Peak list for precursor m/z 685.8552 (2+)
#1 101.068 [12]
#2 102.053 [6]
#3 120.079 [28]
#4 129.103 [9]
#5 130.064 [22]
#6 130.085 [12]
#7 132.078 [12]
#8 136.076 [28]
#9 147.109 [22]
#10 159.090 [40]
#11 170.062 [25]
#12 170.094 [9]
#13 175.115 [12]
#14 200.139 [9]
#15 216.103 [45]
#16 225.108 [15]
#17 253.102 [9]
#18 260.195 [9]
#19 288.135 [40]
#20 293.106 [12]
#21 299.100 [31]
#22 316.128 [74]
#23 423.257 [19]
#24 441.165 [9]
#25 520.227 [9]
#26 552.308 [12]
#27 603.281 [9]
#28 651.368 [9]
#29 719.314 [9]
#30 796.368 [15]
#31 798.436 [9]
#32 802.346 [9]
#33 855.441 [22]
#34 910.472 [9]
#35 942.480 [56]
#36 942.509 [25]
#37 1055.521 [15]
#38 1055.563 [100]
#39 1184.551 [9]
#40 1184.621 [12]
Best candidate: WEISGFVEYIK
P(correct): 99%
Not ruled out: n/a
PTMs: none
Formula: C67H95N13O18
Matched intensity: 56%
Cleavages seen: 8 of 10
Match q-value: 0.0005
Order not fixed by the main ion series: S4-G5, V7-E8
Ion assignments:
  102.053 immonium E
  120.079 immonium F
  129.103 y1-H2O+
  130.085 y1-NH3+
  136.076 immonium Y
  147.109 y1+
  159.090 immonium W
  260.195 y2+
  288.135 a2+
  316.128 b2+
  423.257 y3+
  651.368 y5+
  798.436 y6+
  942.480 y8+
  1055.563 y9+
  1184.621 y10+

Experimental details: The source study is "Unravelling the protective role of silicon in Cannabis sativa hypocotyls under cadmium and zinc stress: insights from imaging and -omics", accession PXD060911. The biological source of the sample is Cannabis sativa. Conditions of this sample: material: hypocotyl; treatment: cadmium + silicon. Peptides were produced with trypsin as the protease. Instrument: TripleTOF 6600 (fragmentation by CID).